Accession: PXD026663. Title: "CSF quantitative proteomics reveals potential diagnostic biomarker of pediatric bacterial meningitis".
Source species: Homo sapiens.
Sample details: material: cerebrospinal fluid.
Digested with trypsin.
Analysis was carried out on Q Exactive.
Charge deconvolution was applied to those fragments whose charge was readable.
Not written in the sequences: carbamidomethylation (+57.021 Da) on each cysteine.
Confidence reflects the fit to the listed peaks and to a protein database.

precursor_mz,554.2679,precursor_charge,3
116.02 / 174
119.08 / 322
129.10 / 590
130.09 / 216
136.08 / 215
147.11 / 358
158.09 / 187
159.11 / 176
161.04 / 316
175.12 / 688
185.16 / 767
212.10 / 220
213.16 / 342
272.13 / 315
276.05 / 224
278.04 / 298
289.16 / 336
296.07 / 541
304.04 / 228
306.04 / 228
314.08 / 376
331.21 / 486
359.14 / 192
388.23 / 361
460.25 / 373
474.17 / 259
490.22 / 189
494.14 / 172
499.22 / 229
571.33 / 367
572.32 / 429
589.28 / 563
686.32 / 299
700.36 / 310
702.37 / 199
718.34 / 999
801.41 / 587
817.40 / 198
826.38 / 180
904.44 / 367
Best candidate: LVGGPM[Oxidation]DASVEEEGVR (confidence 99%)
PTMs: oxidation on M6 | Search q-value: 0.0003 | Taxon: Homo sapiens | Measured neutral mass: 1659.782 Da
Peak assignments:
116.02 / 174 = unassigned
119.08 / 322 = unassigned
129.10 / 590 = unassigned
130.09 / 216 = unassigned
136.08 / 215 = unassigned
147.11 / 358 = unassigned
158.09 / 187 = y1-NH3
159.11 / 176 = unassigned
161.04 / 316 = unassigned
175.12 / 688 = y1
185.16 / 767 = a2
212.10 / 220 = internal GGP
213.16 / 342 = b2
272.13 / 315 = unassigned
276.05 / 224 = unassigned
278.04 / 298 = unassigned
289.16 / 336 = unassigned
296.07 / 541 = unassigned
304.04 / 228 = unassigned
306.04 / 228 = unassigned
314.08 / 376 = unassigned
331.21 / 486 = y3
359.14 / 192 = internal GGPM[Oxidation]
388.23 / 361 = unassigned
460.25 / 373 = y4
474.17 / 259 = unassigned
490.22 / 189 = unassigned
494.14 / 172 = unassigned
499.22 / 229 = unassigned
571.33 / 367 = unassigned
572.32 / 429 = unassigned
589.28 / 563 = unassigned
686.32 / 299 = b7
700.36 / 310 = unassigned
702.37 / 199 = unassigned
718.34 / 999 = y6
801.41 / 587 = unassigned
817.40 / 198 = y7
826.38 / 180 = b9-H2O
904.44 / 367 = y8